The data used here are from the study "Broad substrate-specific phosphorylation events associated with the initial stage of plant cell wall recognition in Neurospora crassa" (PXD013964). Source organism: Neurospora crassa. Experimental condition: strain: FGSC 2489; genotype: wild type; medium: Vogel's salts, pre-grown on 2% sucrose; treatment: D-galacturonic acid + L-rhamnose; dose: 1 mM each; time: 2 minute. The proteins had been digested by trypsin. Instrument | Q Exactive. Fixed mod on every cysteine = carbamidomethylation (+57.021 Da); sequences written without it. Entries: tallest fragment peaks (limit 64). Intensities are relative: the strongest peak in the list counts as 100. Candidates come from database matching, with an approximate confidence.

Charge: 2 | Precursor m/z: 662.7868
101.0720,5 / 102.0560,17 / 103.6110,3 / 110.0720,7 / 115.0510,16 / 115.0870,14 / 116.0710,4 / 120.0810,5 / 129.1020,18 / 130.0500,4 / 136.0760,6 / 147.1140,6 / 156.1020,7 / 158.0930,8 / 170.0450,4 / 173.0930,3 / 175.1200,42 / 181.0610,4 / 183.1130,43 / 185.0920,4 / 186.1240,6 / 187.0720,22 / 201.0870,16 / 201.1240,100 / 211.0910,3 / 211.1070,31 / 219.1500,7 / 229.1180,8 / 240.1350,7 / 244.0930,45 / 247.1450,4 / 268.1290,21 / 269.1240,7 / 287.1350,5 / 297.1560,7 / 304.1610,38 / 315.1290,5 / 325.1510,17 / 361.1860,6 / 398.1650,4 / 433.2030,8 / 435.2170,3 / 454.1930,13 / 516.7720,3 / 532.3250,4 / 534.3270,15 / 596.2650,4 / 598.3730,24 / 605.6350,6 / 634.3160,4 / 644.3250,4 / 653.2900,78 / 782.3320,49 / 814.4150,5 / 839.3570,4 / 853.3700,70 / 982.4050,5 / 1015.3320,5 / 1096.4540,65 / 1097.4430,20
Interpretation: EVGGEAEGYEER
Conf.: confident
Alternatives: none found
PTMs: none
Error: +0.9 ppm
Share of listed intensity explained: 71%
Bonds covered: 9 of 11
Protein: 5-oxoprolinase (NCU04569, V5INS7)
Residues: 1302-1313
Taxon: Neurospora crassa
Measured neutral mass: 1323.559 Da
Peak annotations: a1 (102.0560) | internal GG (115.0510) | immonium Y (136.0760) | y1-NH3 (158.0930) | internal EA-CO (173.0930) | y1 (175.1200) | internal GE (187.0720) | internal EA (201.0870) | a2 (201.1240) | b2-H2O (211.1070) | b2 (229.1180) | internal GGE (244.0930) | b3-H2O (268.1290) | y2-NH3 (287.1350) | y2 (304.1610) | internal GGEA (315.1290) | b4-H2O (325.1510) | y3 (433.2030) | b5-H2O (454.1930) | y4 (596.2650) | y5 (653.2900) | y6 (782.3320) | y7 (853.3700) | y8 (982.4050) | y10 (1096.4540)